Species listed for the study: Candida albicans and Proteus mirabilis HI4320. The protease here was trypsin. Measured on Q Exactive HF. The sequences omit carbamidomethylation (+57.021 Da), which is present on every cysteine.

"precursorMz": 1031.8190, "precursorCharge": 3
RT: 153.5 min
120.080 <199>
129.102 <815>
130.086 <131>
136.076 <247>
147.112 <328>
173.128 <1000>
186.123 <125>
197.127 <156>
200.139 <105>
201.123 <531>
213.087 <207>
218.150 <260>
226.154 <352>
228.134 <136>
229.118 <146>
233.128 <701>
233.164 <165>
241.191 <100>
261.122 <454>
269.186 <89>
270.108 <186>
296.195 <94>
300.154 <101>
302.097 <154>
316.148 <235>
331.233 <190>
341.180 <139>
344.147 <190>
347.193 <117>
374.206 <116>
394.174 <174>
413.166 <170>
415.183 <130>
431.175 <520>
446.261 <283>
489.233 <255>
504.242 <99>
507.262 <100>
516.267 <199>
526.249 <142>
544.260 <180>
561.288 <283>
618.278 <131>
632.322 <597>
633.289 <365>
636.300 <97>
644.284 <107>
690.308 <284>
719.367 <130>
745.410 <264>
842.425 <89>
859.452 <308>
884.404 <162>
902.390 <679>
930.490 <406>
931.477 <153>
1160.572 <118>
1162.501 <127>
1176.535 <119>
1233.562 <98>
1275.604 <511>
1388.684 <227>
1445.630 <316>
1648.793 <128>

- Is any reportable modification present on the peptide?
  No, none.

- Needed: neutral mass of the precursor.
  By the relation M = (m/z − 1.00728) × 3, M is 3092.435 Da.

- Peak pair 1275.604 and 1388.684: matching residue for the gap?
  Gap 113.080: leucine or isoleucine (L/I), residue mass 113.084.

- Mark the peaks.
  129.10 is y1-H2O, 130.09 is y1-NH3, 136.08 is immonium Y, 147.11 is y1, 173.13 is a2, 200.14 is y2-H2O, 201.12 is b2, 213.09 is int(PD), 218.15 is y2, 226.15 is int(PK), 228.13 is int(NI), 229.12 is int(LD), 233.13 is int(PY-CO), 261.12 is int(PY), 270.11 is int(GPD), 300.15 is int(IAD), 302.10 is int(ADD), 316.15 is b3, 331.23 is y3, 341.18 is int(PKD), 344.15 is int(LDD), 374.21 is int(PYL), 413.17 is b4-H2O, 415.18 is int(IADD), 431.18 is b4, 446.26 is y4, 489.23 is int(DPYL), 504.24 is int(PKDY), 507.26 is y10-H2O(2+), 516.27 is y10(2+), 526.25 is b5-H2O, 544.26 is b5, 561.29 is y5, 618.28 is int(PYLDE), 632.32 is y6, 633.29 is int(PKDYE), 690.31 is int(PKDYEG), 745.41 is y7, 842.43 is y8-NH3, 859.45 is y8, 930.49 is y9, 1160.57 is y11, 1176.54 is b10, 1233.56 is b11, 1275.60 is y12, 1388.68 is y13, 1445.63 is b13, 1648.79 is y15

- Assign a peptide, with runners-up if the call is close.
  SLDDLPKDYEGPDPYLDETANIADDLAK
ID confidence: very strong

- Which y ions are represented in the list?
  y1, y2, y3, y4, y5, y6, y7, y8, y9, y10, y11, y12, y13 and y15.

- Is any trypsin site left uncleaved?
  Number missed: 1, directly after K7.

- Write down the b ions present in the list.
  b2, b3, b4, b5, b10, b11 and b13.

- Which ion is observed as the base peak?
  m/z 173.128, ion a2, the first 2 residues (SL), charge 1+, minus CO.